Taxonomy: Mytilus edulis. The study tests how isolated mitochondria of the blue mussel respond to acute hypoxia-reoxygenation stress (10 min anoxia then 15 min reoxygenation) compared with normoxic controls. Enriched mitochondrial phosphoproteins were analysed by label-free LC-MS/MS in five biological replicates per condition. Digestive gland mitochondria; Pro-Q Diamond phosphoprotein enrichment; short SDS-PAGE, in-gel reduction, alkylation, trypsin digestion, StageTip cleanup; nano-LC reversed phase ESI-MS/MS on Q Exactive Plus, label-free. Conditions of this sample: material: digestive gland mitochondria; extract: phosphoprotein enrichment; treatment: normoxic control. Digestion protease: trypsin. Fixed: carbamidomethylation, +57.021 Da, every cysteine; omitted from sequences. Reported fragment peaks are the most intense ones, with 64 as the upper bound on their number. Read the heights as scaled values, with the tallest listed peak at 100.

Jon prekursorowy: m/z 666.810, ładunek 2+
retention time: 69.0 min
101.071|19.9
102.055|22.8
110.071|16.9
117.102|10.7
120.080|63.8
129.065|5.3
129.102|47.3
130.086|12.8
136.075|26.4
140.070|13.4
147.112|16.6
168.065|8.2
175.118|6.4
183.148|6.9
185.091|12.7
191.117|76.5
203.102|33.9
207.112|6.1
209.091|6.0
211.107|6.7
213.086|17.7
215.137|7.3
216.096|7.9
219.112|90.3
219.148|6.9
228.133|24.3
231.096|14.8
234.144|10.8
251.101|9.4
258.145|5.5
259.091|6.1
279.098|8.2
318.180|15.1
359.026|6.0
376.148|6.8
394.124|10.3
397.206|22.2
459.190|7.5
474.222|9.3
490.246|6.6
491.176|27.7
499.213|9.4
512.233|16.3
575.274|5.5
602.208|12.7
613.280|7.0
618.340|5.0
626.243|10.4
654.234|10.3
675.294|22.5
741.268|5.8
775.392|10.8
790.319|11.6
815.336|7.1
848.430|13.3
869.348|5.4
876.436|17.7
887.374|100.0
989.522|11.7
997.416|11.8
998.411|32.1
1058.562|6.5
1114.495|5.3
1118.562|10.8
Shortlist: {"AFVQPDYDYSK": 0.99}
Formula: C62H85N13O20 | Cleavages seen: 9 of 10 | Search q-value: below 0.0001 | Neutral mass: 1331.605 Da | Stretches of unproven order: A1-F2
Annotated peaks: 147.112 y1 | 234.144 y2 | 397.206 y3 | 512.233 y4 | 675.294 y5 | 790.319 y6 | 887.374 y7 | 1114.495 y9 | 219.112 b2 | 318.180 b3 | 129.102 y1-H2O | 130.086 y1-NH3 | 997.416 y8-H2O | 998.411 y8-NH3 | 499.213 y8-H2O²⁺ | 191.117 a2 | 185.091 internal-PD-CO | 213.086 internal-PD | 228.133 internal-VQ | 251.101 internal-YS | 279.098 internal-DY | 376.148 internal-PDY | 394.124 internal-DYD | 491.176 internal-PDYD | 654.234 internal-PDYDY | 741.268 internal-PDYDYS | 101.071 imm(Q) | 120.080 imm(F) | 136.075 imm(Y)